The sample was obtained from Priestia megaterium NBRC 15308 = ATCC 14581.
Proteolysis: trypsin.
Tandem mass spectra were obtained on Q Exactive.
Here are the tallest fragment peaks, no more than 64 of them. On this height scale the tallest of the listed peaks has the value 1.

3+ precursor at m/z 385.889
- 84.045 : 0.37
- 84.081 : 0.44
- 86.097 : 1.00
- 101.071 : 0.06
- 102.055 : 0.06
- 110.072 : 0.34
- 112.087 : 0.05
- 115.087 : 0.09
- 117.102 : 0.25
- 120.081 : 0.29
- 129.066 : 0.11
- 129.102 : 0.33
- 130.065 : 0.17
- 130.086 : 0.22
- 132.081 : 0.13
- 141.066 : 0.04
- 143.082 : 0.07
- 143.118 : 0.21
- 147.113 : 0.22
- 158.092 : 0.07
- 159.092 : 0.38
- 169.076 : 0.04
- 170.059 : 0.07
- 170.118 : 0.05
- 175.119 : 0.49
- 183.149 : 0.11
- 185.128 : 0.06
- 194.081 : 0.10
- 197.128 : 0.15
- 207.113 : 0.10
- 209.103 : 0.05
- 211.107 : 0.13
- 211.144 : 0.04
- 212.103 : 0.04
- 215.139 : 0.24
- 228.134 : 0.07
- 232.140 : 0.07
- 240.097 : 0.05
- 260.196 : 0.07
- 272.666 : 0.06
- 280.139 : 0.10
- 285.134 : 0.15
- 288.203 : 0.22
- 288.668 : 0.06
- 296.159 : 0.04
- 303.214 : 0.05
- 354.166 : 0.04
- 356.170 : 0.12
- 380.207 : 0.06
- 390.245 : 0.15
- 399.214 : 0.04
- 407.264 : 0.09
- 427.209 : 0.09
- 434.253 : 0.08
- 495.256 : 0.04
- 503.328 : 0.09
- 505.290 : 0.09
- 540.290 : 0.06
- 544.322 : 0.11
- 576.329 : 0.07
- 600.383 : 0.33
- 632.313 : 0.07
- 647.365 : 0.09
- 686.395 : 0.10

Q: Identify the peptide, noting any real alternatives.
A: VQEIAAHFLK, probability 99%

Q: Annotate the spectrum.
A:
86.097,immonium L/I
84.081,immonium K-NH3
84.045,immonium E-H2O
110.072,immonium H
129.102,y1-H2O
120.081,immonium F
130.086,y1-NH3
147.113,y1
211.107,b2-NH3
356.170,internal AHF
544.322,y4
686.395,y6
280.139,internal AAH
427.209,internal AAHF
407.264,y3
260.196,y2
228.134,b2
101.071,immonium Q
272.666,y4++
102.055,immonium E

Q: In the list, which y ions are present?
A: y1, y2, y3, y4 and y6.

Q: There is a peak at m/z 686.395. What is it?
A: The identity of the m/z 686.395 peak is y6: the last 6 residues (AAHFLK), charge 1+.